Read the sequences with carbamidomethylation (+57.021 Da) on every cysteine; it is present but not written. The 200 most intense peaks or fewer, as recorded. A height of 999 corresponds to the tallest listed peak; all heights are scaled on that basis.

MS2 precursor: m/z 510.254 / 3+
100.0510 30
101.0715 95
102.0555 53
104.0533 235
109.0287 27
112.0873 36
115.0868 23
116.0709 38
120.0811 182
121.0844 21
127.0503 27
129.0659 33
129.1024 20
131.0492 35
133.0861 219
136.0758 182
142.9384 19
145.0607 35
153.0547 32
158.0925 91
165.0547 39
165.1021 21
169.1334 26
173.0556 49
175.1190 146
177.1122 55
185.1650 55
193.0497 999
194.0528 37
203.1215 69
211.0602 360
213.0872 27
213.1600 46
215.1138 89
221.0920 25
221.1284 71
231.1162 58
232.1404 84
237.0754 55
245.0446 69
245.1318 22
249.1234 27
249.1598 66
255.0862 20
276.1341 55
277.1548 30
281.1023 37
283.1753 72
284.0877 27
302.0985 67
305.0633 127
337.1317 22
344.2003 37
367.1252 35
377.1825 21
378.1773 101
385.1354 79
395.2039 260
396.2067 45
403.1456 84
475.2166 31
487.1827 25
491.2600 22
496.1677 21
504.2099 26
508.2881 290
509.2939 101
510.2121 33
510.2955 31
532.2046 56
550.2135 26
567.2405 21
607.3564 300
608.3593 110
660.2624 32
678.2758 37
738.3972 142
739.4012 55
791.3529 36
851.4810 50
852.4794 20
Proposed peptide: N[+0.9840]GETFQLMVLYGR (confidence 99%)
Formula: C68H105N17O21S
Monoisotopic mass: 1527.7392 Da
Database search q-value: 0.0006
Neutral mass: 1527.740 Da
Peaks accounted for: 101.0715 (immonium Q) | 102.0555 (immonium E) | 104.0533 (immonium M) | 112.0873 (immonium R-NH3) | 120.0811 (immonium F) | 121.0844 (immonium F isotope) | 136.0758 (immonium Y) | 145.0607 (a2) | 158.0925 (y1-NH3) | 173.0556 (b2) | 175.1190 (y1) | 185.1650 (internal VL-CO) | 203.1215 (internal MV-CO) | 213.1600 (internal VL) | 215.1138 (y2-NH3) | 221.0920 (internal YG) | 221.1284 (internal TF-CO) | 231.1162 (internal MV) | 232.1404 (y2) | 245.1318 (internal LM) | 249.1234 (internal TF) | 249.1598 (internal LY-CO) | 276.1341 (internal FQ) | 277.1548 (internal LY) | 284.0877 (b3-H2O) | 302.0985 (b3) | 344.2003 (internal LMV) | 377.1825 (internal TFQ) | 378.1773 (y3-NH3) | 385.1354 (b4-H2O) | 395.2039 (y3) | 396.2067 (y3 isotope) | 403.1456 (b4) | 491.2600 (y4-NH3) | 508.2881 (y4) | 509.2939 (y4 isotope) | 510.2955 (y4 2nd isotope) | 532.2046 (b5-H2O) | 550.2135 (b5) | 607.3564 (y5) | 608.3593 (y5 isotope) | 660.2624 (b6-H2O) | 678.2758 (b6) | 738.3972 (y6) | 739.4012 (y6 isotope) | 791.3529 (b7) | 851.4810 (y7) | 852.4794 (y7 isotope)

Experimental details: Organism of origin: Rattus norvegicus. Recorded for this sample: method: nanoLC-MS/MS, data-dependent acquisition, label-free. Digestion protease: trypsin.